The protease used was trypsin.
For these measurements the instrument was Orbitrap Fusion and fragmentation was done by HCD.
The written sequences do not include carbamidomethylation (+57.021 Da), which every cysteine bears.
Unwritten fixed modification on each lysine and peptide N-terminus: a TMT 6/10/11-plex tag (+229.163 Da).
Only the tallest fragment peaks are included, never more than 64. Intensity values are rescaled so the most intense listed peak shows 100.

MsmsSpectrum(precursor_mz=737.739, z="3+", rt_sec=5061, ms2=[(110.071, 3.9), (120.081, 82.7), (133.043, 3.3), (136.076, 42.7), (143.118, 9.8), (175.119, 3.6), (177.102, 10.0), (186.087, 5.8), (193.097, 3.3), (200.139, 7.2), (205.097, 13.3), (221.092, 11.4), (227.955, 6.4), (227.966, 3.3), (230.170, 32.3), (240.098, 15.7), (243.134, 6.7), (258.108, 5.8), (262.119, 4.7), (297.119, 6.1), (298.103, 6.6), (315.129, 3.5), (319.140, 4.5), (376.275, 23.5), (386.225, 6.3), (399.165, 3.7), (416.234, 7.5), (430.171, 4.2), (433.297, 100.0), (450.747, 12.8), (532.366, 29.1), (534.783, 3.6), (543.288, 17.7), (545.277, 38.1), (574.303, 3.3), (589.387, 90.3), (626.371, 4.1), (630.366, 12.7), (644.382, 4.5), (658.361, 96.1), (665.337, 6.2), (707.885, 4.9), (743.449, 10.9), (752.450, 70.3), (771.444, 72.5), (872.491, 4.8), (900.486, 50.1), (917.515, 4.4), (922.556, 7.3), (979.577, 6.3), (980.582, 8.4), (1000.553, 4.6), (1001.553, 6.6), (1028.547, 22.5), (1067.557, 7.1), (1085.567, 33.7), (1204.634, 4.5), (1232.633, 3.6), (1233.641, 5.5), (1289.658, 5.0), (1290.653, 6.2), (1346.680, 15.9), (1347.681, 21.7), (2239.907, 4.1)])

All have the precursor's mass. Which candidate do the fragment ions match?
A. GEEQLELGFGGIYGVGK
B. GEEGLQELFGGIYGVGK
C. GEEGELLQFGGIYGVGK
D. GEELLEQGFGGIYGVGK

Answer D: GEELLEQGFGGIYGVGK.

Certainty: secure, 99%
Marked peaks:
376.275  y1
433.297  y2
532.366  y3
589.387  y4
752.450  y5
922.556  y7
979.577  y8
416.234  b2
545.277  b3
658.361  b4
771.444  b5
900.486  b6
1028.547  b7
1085.567  b8
1232.633  b9
1289.658  b10
1346.680  b11
1067.557  b8-H2O
630.366  a4
743.449  a5
872.491  a6
1000.553  a7
1204.634  a9
177.102  int. GF-CO
186.087  int. QG
193.097  int. YG-CO
205.097  int. GF
221.092  int. YG
240.098  int. EQ-H2O
243.134  int. EL
258.108  int. EQ
262.119  int. GFG
297.119  int. EQG-H2O
315.129  int. EQG
319.140  int. GFGG
120.081  Imm-F
136.076  Imm-Y
230.170  tag ion
1290.653  b10 isotope
1347.681  b11 isotope